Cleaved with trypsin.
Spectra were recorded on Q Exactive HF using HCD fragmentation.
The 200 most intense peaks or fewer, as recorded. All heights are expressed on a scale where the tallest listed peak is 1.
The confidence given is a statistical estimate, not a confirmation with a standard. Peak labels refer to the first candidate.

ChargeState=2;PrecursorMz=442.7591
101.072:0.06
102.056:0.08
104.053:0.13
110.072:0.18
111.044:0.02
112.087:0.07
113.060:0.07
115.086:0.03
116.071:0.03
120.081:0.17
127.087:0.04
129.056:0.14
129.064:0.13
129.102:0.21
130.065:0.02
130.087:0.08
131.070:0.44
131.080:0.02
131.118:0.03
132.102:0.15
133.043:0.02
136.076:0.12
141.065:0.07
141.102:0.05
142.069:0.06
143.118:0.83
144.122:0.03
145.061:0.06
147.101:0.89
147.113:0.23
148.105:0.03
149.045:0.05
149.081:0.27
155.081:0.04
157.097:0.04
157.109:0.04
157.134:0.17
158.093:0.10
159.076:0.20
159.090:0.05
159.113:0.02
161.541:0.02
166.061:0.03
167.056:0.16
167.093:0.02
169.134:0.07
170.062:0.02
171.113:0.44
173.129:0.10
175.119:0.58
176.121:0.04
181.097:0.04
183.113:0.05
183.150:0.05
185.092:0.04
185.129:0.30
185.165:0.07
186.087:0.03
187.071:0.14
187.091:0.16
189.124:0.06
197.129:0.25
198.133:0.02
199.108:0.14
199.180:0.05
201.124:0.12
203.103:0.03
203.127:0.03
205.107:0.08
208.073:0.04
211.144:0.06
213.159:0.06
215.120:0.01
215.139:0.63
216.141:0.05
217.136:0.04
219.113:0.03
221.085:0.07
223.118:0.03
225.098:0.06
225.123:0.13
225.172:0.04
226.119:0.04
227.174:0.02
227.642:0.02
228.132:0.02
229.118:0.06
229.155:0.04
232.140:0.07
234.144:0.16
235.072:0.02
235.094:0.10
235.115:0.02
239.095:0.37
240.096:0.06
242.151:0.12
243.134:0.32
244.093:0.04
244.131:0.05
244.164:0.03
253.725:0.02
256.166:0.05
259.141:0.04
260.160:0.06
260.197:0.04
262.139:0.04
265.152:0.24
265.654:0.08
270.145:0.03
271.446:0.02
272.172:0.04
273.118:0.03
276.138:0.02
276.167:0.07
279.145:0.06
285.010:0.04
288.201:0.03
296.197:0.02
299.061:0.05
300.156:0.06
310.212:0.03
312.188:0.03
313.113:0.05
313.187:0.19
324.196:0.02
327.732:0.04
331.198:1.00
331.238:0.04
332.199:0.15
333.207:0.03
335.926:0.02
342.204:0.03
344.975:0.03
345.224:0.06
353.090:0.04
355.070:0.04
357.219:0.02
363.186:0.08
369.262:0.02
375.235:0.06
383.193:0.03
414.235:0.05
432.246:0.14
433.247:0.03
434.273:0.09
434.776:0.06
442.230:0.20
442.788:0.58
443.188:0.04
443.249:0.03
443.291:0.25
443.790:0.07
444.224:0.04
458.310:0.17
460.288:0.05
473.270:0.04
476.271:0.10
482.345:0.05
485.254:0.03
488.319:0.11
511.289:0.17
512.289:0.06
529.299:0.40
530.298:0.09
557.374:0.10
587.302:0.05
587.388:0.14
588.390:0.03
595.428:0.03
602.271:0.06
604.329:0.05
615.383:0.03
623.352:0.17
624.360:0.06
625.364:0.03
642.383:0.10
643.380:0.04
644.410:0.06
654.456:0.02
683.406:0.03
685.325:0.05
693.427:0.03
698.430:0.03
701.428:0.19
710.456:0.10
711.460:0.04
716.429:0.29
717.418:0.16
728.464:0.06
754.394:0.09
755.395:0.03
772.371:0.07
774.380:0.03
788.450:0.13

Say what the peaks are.
331.198 -> y3 | 215.139 -> a2 | 529.299 -> y5 | 243.134 -> b2 | 265.152 -> y5^2+ | 147.113 -> y1 | 129.102 -> y1-H2O | 313.187 -> y3-H2O | 511.289 -> y5-H2O | 234.144 -> y2 | 332.199 -> y3 iso1 | 432.246 -> y4 | 225.123 -> b2-H2O | 642.383 -> y6 | 530.298 -> y5 iso1 | 130.087 -> y1-NH3 | 102.056 -> a1 | 265.654 -> y5^2+ iso1 | 512.289 -> y5-H2O iso1 | 414.235 -> y4-H2O | 216.141 -> a2 iso1 | 643.380 -> y6 iso1 | 433.247 -> y4 iso1 | 383.193 -> internal-PTPS

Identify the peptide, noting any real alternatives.
ELLPTPSK
P(correct): 0.99
Other candidates: none found